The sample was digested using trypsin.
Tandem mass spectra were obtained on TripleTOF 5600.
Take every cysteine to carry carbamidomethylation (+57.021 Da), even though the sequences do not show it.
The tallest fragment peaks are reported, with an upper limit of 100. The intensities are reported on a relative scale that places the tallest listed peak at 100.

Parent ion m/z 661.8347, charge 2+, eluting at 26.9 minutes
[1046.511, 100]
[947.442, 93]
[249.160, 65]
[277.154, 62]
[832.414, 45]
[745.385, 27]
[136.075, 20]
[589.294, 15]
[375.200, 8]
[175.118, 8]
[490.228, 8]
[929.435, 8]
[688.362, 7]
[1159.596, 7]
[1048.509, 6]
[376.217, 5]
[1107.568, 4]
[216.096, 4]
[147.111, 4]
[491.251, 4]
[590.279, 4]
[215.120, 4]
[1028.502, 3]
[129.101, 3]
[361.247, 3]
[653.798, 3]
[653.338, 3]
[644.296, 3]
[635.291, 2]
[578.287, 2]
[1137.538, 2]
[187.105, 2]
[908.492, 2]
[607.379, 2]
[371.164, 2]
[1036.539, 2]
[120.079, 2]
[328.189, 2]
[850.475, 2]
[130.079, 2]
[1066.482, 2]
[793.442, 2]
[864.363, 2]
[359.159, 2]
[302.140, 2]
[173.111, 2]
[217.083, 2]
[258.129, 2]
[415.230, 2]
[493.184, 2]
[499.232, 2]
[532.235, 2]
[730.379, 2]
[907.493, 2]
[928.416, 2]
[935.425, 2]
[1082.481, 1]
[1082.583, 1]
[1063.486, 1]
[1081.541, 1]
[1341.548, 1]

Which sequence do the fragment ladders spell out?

Neutral precursor mass: 1321.655 Da, from m/z 661.8347 at charge 2+.

The y series is read from the C-terminus and starts from water plus a proton (19.018):
y1 175.118: +156.100 = R
y3 375.200: +200.082 = maybe A + E; order not shown
y4 490.228: +115.028 = D
y5 589.294: +99.066 = V
y6 688.362: +99.068 = V
y7 745.385: +57.023 = G
y8 832.414: +87.029 = S
y9 947.442: +115.028 = D
y10 1046.511: +99.069 = V
y11 1159.596: +113.085 = L/I
Last y ion to MH+: 163.07 = Y

b series (read from the N-terminus; start 1.007, a proton):
b2 277.154: +276.147 = maybe L/I + Y; order not shown
b4 491.251: +214.097 = maybe D + V; order not shown
b5 578.287: +87.036 = S

Sequence with mass gaps: YLVDSGVVD[gap 200.082]R. L is written for L/I.

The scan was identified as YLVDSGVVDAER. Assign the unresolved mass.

200.082 Da is AE, whose residues add up to 200.080.
Its calculated mass is 1321.651 Da, and the precursor gives 1321.655.

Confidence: firm, 99%
Fragment assignments:
mz,ion
175.118,y1
375.200,y3
490.228,y4
589.294,y5
688.362,y6
745.385,y7
832.414,y8
947.442,y9
1046.511,y10
1159.596,y11
277.154,b2
491.251,b4
578.287,b5
929.435,y9-H2O
1028.502,y10-H2O
249.160,a2
328.189,internal LVD
359.159,internal VDSG
136.075,immonium Y